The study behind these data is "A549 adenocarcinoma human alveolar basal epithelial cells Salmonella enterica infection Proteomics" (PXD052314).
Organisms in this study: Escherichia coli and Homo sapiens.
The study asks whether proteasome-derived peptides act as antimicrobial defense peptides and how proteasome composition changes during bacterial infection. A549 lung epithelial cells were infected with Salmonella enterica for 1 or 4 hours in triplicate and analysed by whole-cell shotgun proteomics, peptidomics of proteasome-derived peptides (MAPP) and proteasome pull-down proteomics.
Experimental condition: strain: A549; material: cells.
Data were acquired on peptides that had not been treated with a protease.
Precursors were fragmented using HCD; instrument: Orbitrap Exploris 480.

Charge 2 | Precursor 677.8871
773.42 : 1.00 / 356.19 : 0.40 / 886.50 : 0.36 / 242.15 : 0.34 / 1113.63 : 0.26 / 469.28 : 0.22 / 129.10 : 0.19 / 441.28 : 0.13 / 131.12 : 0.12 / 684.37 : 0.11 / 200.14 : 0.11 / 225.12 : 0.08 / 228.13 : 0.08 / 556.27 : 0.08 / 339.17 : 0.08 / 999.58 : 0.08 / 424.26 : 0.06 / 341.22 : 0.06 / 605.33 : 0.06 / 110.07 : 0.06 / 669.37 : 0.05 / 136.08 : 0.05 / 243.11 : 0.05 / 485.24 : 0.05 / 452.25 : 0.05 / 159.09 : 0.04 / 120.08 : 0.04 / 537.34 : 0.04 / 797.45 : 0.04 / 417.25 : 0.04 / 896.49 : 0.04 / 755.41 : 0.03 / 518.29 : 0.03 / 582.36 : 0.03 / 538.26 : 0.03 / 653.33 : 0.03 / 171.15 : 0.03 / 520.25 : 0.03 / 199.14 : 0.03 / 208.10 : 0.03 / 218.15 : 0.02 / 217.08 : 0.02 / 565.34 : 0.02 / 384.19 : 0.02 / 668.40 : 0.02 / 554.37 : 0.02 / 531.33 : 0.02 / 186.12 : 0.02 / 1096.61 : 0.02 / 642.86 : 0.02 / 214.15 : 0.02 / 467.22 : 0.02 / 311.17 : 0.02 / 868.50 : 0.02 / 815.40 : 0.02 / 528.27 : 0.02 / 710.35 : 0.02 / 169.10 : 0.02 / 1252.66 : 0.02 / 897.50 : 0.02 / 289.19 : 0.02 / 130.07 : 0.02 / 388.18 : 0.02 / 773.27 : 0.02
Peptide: LQNIIPASTGAAKA
Probability: 99%
Not ruled out: -
Mods: none
Mass error: -1.5 ppm
Explained intensity: 72%
Bonds covered: 9 of 13
Protein match: Glyceraldehyde-3-phosphate dehydrogenase (GAPDH, P04406)
Residues: 203-216
Order not shown by the fragments: L1-Q2, P6-A7, G10-A11, K13-A14
Fragment matches: 169.10 -> int PA; 200.14 -> y(2)-H2O; 214.15 -> a(2); 218.15 -> y(2); 225.12 -> b(2)-NH3; 228.13 -> int NI; 242.15 -> b(2); 243.11 -> int QN; 289.19 -> y(3); 339.17 -> b(3)-NH3; 341.22 -> int NII; 356.19 -> b(3); 417.25 -> y(5); 441.28 -> a(4); 452.25 -> b(4)-NH3; 469.28 -> b(4); 485.24 -> int PASTGA; 518.29 -> y(6); 565.34 -> b(5)-NH3; 582.36 -> b(5); 605.33 -> y(7); 755.41 -> y(9)-H2O; 773.42 -> y(9); 868.50 -> y(10)-H2O; 886.50 -> y(10); 999.58 -> y(11); 1096.61 -> y(12)-NH3; 1113.63 -> y(12)